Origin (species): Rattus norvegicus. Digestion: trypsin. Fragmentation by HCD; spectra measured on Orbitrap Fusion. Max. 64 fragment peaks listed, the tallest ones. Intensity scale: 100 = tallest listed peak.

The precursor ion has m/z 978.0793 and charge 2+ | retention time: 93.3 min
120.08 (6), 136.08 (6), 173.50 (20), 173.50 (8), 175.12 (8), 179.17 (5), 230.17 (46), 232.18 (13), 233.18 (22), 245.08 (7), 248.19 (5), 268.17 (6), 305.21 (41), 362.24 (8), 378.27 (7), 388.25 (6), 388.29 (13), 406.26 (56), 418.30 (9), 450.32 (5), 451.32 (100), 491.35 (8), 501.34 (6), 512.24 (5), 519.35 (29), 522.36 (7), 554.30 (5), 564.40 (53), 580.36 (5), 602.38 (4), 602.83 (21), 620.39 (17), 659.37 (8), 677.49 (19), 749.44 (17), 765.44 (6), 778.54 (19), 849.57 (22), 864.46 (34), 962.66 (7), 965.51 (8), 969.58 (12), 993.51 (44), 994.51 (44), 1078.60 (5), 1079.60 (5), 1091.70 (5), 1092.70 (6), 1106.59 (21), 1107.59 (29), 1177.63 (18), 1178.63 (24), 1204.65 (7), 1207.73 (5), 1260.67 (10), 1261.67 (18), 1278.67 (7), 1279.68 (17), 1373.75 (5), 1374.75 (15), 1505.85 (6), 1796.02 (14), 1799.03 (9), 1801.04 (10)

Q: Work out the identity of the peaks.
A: 451.32 [y1], 564.40 [y2], 677.49 [y3], 778.54 [y4], 849.57 [y5], 962.66 [y6], 1091.70 [y7], 406.26 [b1], 519.35 [b2], 620.39 [b3], 749.44 [b4], 864.46 [b5], 993.51 [b6], 1106.59 [b7], 1177.63 [b8], 1278.67 [b9], 501.34 [b2-H2O], 602.38 [b3-H2O], 1260.67 [b9-H2O], 1373.75 [b10-H2O], 378.27 [a1], 491.35 [a2], 965.51 [a6], 1078.60 [a7], 969.58 [p-NH3²⁺], 245.08 [int. ED], 305.21 [cleaved tag], 994.51 [b6 M+1], 1079.60 [a7 M+1], 1092.70 [y7 M+1], 1178.63 [b8 M+1]

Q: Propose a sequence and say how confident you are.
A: [TMTpro]-TLTEDEIATILK[TMTpro] (99%)

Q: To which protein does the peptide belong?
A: Serine/threonine-protein kinase 3 (Stk3, O54748), residues 117 to 128.